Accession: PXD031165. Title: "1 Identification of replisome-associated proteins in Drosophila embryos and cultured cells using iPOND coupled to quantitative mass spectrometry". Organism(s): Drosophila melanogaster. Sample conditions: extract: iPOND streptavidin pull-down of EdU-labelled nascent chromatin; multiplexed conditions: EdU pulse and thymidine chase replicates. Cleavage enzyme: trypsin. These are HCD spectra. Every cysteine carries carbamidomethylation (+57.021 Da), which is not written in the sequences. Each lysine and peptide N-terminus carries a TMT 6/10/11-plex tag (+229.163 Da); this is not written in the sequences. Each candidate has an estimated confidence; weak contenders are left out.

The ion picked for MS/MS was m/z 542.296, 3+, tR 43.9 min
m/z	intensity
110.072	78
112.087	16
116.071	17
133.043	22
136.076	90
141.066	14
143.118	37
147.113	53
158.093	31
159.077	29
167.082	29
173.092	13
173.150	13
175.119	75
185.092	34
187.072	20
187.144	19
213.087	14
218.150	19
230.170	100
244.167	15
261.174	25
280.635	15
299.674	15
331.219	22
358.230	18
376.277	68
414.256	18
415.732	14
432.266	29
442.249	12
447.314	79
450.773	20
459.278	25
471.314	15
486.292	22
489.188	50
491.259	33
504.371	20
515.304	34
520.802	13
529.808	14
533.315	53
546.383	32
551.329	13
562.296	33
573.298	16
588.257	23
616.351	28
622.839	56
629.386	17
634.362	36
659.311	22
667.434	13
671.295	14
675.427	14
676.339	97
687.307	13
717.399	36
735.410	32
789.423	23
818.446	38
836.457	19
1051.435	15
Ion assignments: y1 +R at 175.119 | y4 +TQS at 491.259 | y5 +A at 562.296 | y6 +N at 676.339 | y7 +I at 789.423 | b1 +T at 331.219 | b2 +T at 432.266 | b3 +T at 533.315 | b4 +T at 634.362 | b5 +T at 735.410 | b6 +T at 836.457 | y1-17 at 158.093 | y6-17 at 659.311 | b2-18 at 414.256 | b3-18 at 515.304 | b4-18 at 616.351 | b5-18 at 717.399 | b6-18 at 818.446 | immonium R-17 at 112.087 | intact tag at 230.170
Top hit: TTTTTTINATQSR - 0.99
Chemical formula: C63[13C]4H118N19[15N]O26
Explained intensity: 40%
Cleavages seen: 10 of 12
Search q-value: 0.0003
Protein: ATR-interacting protein mus304 (mus304, Q9VVN4)
Observed mass: 1623.866 Da